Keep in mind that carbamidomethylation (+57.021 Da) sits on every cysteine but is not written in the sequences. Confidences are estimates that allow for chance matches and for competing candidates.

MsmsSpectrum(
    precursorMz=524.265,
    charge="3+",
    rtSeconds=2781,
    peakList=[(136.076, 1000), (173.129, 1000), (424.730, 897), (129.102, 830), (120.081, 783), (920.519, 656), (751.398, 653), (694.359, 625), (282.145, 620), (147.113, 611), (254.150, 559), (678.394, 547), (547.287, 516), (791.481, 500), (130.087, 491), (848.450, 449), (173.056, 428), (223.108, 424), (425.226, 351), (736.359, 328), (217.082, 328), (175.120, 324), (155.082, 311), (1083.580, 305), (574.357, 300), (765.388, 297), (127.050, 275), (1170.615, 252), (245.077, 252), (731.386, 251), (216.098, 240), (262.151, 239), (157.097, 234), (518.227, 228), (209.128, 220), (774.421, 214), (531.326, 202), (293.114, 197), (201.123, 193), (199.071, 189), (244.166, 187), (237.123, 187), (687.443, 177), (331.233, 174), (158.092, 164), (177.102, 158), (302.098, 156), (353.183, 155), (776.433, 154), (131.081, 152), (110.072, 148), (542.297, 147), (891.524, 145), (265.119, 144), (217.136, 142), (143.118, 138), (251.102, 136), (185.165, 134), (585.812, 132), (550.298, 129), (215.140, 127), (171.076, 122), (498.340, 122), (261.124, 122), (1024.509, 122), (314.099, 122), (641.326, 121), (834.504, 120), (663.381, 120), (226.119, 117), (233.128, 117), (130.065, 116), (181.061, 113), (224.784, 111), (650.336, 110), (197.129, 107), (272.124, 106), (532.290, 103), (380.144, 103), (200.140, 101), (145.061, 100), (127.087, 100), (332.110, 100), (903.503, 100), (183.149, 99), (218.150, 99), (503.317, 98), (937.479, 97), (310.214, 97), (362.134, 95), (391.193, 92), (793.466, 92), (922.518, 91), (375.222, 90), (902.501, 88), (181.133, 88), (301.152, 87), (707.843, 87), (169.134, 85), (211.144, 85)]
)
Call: VGDESYEIFRLDK (confident)
Modified residues: none; Explained intensity: 34%; Source protein: Aconitate hydratase (acnA, A0ABY6IE04); Position in protein: 19-31; Order not fixed by the main ion series: L11-D12
Labelled peaks:
- 120.08: F immonium
- 129.10: a2
- 130.09: y1-NH3
- 136.08: Y immonium
- 147.11: y1
- 157.10: b2
- 272.12: b3
- 302.10: internal GDE
- 314.10: internal DES-H2O
- 332.11: internal DES
- 362.13: internal ESY-H2O
- 375.22: y3
- 380.14: internal ESY
- 531.33: y4
- 532.29: internal FRLD
- 542.30: y8^2
- 585.81: y9^2
- 641.33: y10-H2O^2
- 650.34: y10^2
- 678.39: y5
- 707.84: y11^2
- 736.36: y12^2
- 791.48: y6
- 902.50: y7-H2O
- 903.50: y7-NH3
- 920.52: y7
- 1083.58: y8
- 1170.62: y9

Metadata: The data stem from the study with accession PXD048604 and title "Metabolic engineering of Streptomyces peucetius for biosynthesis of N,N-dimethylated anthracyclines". The biological source of the sample is Streptomyces peucetius subsp. caesius. The protease here was trypsin. MS2 spectra: HCD, acquired on Q Exactive HF.